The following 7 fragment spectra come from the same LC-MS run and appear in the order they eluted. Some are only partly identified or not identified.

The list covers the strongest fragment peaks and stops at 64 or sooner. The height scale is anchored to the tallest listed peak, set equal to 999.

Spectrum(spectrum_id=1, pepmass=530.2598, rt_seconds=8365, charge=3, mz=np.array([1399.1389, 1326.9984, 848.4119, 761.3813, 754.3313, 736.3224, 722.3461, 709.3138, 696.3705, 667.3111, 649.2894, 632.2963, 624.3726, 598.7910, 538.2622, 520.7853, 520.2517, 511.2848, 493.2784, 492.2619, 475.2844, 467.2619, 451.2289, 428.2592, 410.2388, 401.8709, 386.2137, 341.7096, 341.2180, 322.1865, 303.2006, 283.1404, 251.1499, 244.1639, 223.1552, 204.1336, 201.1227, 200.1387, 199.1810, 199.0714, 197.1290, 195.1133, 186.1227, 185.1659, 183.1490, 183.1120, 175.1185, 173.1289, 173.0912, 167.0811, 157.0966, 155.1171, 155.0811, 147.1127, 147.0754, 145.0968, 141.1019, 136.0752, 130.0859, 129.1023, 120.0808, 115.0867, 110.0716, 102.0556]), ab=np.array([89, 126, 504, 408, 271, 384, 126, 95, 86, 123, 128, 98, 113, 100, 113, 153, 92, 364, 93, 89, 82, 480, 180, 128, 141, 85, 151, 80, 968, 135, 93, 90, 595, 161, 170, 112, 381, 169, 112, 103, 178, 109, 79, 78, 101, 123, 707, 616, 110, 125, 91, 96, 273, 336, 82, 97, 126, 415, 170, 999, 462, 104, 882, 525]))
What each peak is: {"147.1127": "y(1)+", "244.1639": "y(2)+", "341.2180": "y(3)+", "722.3461": "y(6)+", "251.1499": "b(2)+", "322.1865": "b(3)+", "451.2289": "b(4)+", "538.2622": "b(5)+", "754.3313": "b(7)+", "129.1023": "y(1)-H2O+", "130.0859": "y(1)-NH3+", "410.2388": "y(4)-H3PO4+", "511.2848": "y(5)-H3PO4+", "624.3726": "y(6)-H3PO4+", "520.7853": "y(10)-H3PO4++", "520.2517": "b(5)-H2O+", "649.2894": "b(6)-H2O+", "736.3224": "b(7)-H2O+", "223.1552": "a(2)+", "102.0556": "imm E", "110.0716": "imm H"}
Peptide: HLAESESLLTS(ph)PPK
Assignment confidence: very likely
Lower-ranked matches: nothing close

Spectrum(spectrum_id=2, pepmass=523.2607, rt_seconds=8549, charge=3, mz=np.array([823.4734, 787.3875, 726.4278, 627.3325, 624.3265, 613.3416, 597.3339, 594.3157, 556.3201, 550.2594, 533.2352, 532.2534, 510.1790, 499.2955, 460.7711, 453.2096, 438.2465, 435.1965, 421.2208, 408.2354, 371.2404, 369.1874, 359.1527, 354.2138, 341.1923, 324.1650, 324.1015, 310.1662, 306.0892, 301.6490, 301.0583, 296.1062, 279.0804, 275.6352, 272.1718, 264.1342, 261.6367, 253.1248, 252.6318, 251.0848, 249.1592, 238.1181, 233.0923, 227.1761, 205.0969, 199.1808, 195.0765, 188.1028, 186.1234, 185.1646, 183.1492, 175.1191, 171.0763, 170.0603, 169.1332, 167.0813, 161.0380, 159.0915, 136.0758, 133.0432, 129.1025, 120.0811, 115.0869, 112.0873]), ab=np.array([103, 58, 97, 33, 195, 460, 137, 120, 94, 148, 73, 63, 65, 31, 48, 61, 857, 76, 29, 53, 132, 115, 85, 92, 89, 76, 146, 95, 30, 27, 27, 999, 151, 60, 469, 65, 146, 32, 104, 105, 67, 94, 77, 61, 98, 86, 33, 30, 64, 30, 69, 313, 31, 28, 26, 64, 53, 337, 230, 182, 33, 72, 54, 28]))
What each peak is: {"175.1191": "y(1)+", "371.2404": "y(3)+", "186.1234": "y(3)++", "499.2955": "y(5)+", "556.3201": "y(6)+", "613.3416": "y(7)+", "726.4278": "y(8)+", "823.4734": "y(9)+", "460.7711": "y(10)++", "354.2138": "y(3)-NH3+", "453.2096": "b(5)-H3PO4+", "550.2594": "b(6)-H3PO4+", "188.1028": "a(2)+", "112.0873": "imm R-NH3"}
Peptide: QSPAS(ph)PPPLGGGAPVR
Assignment confidence: likely
Lower-ranked matches: QS(ph)PASPPPLGGGAPVR [long shot]
These differ only in where the modification sits.

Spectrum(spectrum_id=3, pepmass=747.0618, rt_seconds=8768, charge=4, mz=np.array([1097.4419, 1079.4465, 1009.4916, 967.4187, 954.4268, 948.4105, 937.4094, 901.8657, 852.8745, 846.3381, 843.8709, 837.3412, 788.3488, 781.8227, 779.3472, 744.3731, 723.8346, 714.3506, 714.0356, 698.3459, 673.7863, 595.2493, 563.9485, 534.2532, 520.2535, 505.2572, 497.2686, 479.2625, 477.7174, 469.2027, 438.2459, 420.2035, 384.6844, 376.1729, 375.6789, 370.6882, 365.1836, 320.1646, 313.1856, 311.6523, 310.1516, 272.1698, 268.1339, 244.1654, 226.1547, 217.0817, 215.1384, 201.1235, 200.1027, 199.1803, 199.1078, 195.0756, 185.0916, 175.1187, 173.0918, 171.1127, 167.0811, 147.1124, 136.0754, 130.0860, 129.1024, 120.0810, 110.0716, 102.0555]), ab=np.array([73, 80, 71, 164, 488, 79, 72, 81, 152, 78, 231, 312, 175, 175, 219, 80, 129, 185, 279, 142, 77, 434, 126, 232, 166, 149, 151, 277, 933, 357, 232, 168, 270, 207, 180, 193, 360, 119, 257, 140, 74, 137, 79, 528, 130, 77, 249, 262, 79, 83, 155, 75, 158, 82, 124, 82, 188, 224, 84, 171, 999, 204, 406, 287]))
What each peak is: {"147.1124": "y(1)+", "244.1654": "y(2)+", "595.2493": "y(5)+", "673.7863": "y(11)++", "438.2459": "b(4)+", "320.1646": "b(6)++", "384.6844": "b(7)++", "420.2035": "b(8)++", "954.4268": "b(9)+", "477.7174": "b(9)++", "534.2532": "b(10)++", "129.1024": "y(1)-H2O+", "130.0860": "y(1)-NH3+", "226.1547": "y(2)-H2O+", "313.1856": "y(3)-H3PO4+", "497.2686": "y(5)-H3PO4+", "948.4105": "y(8)-H2O+", "781.8227": "y(13)-H3PO4++", "967.4187": "y(16)-H3PO4++", "268.1339": "b(5)-NH3++", "311.6523": "b(6)-NH3++", "375.6789": "b(7)-H2O++", "376.1729": "b(7)-NH3++", "937.4094": "b(9)-NH3+", "469.2027": "b(9)-NH3++", "167.0811": "int(PS-H2O)", "173.0918": "int(TA)", "185.0916": "int(PS)", "217.0817": "int(SE)", "310.1516": "int(TAH)", "102.0555": "imm E", "110.0716": "imm H", "120.0810": "imm F"}
Peptide: KTAHNSEADLEES(ph)FNEHELEPSS(ph)PK
Assignment confidence: very likely
Lower-ranked matches: KTAHNSEADLEES(ph)FNEHELEPS(ph)SPK [long shot]
These differ only in where the modification sits.

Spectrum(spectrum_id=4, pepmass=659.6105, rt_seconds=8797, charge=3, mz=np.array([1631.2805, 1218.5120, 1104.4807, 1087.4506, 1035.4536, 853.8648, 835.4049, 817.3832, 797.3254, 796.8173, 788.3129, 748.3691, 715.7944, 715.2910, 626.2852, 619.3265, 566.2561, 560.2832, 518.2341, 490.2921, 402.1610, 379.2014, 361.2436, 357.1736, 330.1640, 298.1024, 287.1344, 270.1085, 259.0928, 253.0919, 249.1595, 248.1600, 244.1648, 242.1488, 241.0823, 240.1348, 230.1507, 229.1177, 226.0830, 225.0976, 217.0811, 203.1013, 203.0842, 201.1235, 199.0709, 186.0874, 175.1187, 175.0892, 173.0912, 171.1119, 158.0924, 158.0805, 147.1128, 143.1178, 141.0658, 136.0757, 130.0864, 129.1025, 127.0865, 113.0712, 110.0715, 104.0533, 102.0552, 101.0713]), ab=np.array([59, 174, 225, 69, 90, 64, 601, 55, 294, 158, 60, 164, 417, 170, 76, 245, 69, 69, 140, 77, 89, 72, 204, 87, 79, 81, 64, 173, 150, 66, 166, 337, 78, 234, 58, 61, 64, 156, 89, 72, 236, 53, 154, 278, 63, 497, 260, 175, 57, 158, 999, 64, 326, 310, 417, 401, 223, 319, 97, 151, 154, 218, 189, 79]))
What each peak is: {"147.1128": "y(1)+", "248.1600": "y(2)+", "361.2436": "y(3)+", "490.2921": "y(4)+", "619.3265": "y(5)+", "748.3691": "y(6)+", "835.4049": "y(7)+", "186.0874": "b(2)+", "287.1344": "b(3)+", "402.1610": "b(4)+", "129.1025": "y(1)-H2O+", "130.0864": "y(1)-NH3+", "230.1507": "y(2)-H2O+", "817.3832": "y(7)-H2O+", "1035.4536": "y(9)-H3PO4+", "518.2341": "y(9)-H3PO4++", "270.1085": "b(3)-NH3+", "626.2852": "b(6)-NH3+", "158.0924": "a(2)+", "173.0912": "int(AT)", "199.0709": "int(TD-H2O)", "201.1235": "int(DL-CO)", "217.0811": "int(TD)", "229.1177": "int(DL)", "241.0823": "int(EE-H2O)", "242.1488": "int(LQ)", "259.0928": "int(EE)", "330.1640": "int(TDL)", "357.1736": "int(DLQ)", "101.0713": "imm Q", "102.0552": "imm E", "104.0533": "imm M"}
Peptide: NATDLQNSS(ph)MSEEELTK
Assignment confidence: likely
Lower-ranked matches: NATDLQNS(ph)SMSEEELTK [long shot]
These differ only in where the modification sits.

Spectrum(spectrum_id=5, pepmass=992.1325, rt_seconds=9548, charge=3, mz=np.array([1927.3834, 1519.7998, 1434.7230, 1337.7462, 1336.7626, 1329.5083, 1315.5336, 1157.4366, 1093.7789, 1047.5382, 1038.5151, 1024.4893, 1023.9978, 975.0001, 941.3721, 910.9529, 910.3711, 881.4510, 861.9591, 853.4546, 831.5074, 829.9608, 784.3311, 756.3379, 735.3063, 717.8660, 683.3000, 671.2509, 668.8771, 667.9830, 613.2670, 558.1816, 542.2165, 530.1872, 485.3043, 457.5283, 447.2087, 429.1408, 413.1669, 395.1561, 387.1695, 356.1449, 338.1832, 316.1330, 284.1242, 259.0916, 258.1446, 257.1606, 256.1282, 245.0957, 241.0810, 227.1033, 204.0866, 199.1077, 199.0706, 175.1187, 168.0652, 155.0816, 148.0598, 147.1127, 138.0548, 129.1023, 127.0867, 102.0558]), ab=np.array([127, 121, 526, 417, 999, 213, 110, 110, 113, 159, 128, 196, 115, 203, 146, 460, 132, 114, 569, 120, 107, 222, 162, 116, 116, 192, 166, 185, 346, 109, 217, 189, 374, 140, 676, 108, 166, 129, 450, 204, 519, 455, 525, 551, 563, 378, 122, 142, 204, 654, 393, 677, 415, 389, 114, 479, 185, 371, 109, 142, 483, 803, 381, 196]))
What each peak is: {"147.1127": "y(1)+", "485.3043": "y(4)+", "1434.7230": "y(13)+", "717.8660": "y(13)++", "910.9529": "y(17)++", "1023.9978": "y(19)++", "155.0816": "b(2)+", "284.1242": "b(3)+", "413.1669": "b(4)+", "671.2509": "b(6)+", "784.3311": "b(7)+", "129.1023": "y(1)-H2O+", "257.1606": "y(2)-H2O+", "258.1446": "y(2)-NH3+", "1336.7626": "y(13)-H3PO4+", "668.8771": "y(13)-H3PO4++", "861.9591": "y(17)-H3PO4++", "975.0001": "y(19)-H3PO4++", "395.1561": "b(4)-H2O+", "910.3711": "b(9)-H2O+", "127.0867": "a(2)+", "256.1282": "a(3)+", "756.3379": "a(7)+", "316.1330": "int(PM(ox)A)", "356.1449": "int(PEE)", "387.1695": "int(PM(ox)AA)", "613.2670": "int(PEPM(ox)AA)", "102.0558": "imm E"}
Peptide: GPEEEEIGSPEPM(ox)AAPASASQKLS(ph)PLQK
Assignment confidence: likely
Lower-ranked matches: GPEEEEIGSPEPM(ox)AAPASAS(ph)QKLSPLQK [long shot]; GPEEEEIGSPEPM(ox)AAPAS(ph)ASQKLSPLQK [long shot]
These differ only in where the modification sits.

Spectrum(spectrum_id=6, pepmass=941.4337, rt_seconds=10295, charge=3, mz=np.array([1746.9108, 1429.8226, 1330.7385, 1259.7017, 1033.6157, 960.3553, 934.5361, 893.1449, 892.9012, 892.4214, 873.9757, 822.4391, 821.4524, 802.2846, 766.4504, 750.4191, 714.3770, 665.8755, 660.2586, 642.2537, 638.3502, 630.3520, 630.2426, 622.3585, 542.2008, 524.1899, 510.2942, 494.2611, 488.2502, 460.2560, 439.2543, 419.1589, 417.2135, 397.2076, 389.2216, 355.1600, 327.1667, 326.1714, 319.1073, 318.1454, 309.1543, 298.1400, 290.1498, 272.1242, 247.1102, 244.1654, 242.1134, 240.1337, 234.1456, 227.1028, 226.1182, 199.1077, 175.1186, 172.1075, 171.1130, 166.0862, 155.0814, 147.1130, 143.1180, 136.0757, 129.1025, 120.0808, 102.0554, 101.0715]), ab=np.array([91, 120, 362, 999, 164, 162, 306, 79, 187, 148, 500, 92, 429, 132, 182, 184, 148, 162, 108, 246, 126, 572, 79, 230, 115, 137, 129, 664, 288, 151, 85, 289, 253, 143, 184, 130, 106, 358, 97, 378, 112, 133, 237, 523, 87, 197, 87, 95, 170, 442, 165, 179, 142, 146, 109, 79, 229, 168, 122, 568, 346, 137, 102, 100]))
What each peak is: {"147.1130": "y(1)+", "234.1456": "y(2)+", "397.2076": "y(3)+", "199.1077": "y(3)++", "494.2611": "y(4)+", "622.3585": "y(5)+", "750.4191": "y(6)+", "821.4524": "y(7)+", "934.5361": "y(8)+", "1033.6157": "y(9)+", "1259.7017": "y(11)+", "630.3520": "y(11)++", "1330.7385": "y(12)+", "665.8755": "y(12)++", "1429.8226": "y(13)+", "873.9757": "y(16)++", "272.1242": "b(3)+", "419.1589": "b(4)+", "129.1025": "y(1)-H2O+", "355.1600": "b(4)-CH4SO+", "660.2586": "b(7)-H2O+", "143.1180": "int(VA-CO)", "155.0814": "int(PG)", "171.1130": "int(VA)", "227.1028": "int(PE)", "247.1102": "int(VM(ox))", "298.1400": "int(APE)", "318.1454": "int(PGY)", "326.1714": "int(PEV)", "389.2216": "int(KPY)", "417.2135": "int(PGYV)", "439.2543": "int(PEVL)", "488.2502": "int(PGYVA)", "510.2942": "int(PEVLA)", "638.3502": "int(PEVLAQ)", "101.0715": "imm Q", "102.0554": "imm E", "136.0757": "imm Y"}
Peptide: GDVM(ox)STAC(cam)GT(ph)PGYVAPEVLAQKPYSK
Assignment confidence: toss-up
Lower-ranked matches: GDVM(ox)ST(ph)AC(cam)GTPGYVAPEVLAQKPYSK [long shot]; GDVM(ox)S(ph)TAC(cam)GTPGYVAPEVLAQKPYSK [long shot]
These differ only in where the modification sits.

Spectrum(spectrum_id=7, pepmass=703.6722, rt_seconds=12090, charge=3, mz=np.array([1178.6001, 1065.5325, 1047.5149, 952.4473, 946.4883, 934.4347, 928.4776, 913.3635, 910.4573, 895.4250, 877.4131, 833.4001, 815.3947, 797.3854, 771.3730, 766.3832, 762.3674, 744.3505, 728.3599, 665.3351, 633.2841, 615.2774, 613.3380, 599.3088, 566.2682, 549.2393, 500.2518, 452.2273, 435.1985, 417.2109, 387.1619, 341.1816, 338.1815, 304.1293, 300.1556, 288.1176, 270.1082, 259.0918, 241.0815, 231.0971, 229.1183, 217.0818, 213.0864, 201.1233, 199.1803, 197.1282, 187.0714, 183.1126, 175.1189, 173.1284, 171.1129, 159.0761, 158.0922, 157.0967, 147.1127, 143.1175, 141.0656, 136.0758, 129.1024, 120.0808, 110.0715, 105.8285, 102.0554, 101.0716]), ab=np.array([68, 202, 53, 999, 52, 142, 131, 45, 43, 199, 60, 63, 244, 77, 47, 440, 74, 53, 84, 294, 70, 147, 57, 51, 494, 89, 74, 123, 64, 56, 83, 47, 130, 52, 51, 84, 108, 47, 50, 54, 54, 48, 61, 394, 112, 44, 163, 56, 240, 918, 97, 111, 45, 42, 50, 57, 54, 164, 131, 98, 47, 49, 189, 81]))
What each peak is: {"175.1189": "y(1)+", "338.1815": "y(2)+", "452.2273": "y(3)+", "566.2682": "y(4)+", "665.3351": "y(5)+", "766.3832": "y(6)+", "895.4250": "y(7)+", "952.4473": "y(8)+", "1065.5325": "y(9)+", "201.1233": "b(2)+", "158.0922": "y(1)-NH3+", "435.1985": "y(3)-NH3+", "549.2393": "y(4)-NH3+", "877.4131": "y(7)-H2O+", "934.4347": "y(8)-H2O+", "1047.5149": "y(9)-H2O+", "183.1126": "b(2)-H2O+", "599.3088": "b(6)-H3PO4+", "762.3674": "b(7)-H3PO4+", "833.4001": "b(8)-H3PO4+", "913.3635": "b(8)-H2O+", "946.4883": "b(9)-H3PO4+", "173.1284": "a(2)+", "143.1175": "int(IG-CO)", "159.0761": "int(GE-CO)", "171.1129": "int(IG)", "187.0714": "int(GE)", "213.0864": "int(ET-H2O)", "217.0818": "int(DT)", "229.1183": "int(LD)", "231.0971": "int(ET)", "270.1082": "int(GET-H2O)", "288.1176": "int(GET)", "300.1556": "int(IGE)", "102.0554": "imm E", "136.0758": "imm Y"}
Peptide: TVLDTS(ph)YALIGETVNNYR
Assignment confidence: likely
Lower-ranked matches: TVLDT(ph)SYALIGETVNNYR [long shot]
These differ only in where the modification sits.

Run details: The sample was obtained from Homo sapiens. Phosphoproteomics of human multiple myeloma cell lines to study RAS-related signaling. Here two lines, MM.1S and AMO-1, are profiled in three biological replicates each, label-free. Sample details: health: multiple myeloma; strain: AMO-1; extract: phosphopeptide enrichment (Fe3+-IMAC). The digesting enzyme was trypsin. Acquisition: HCD on Q Exactive Plus.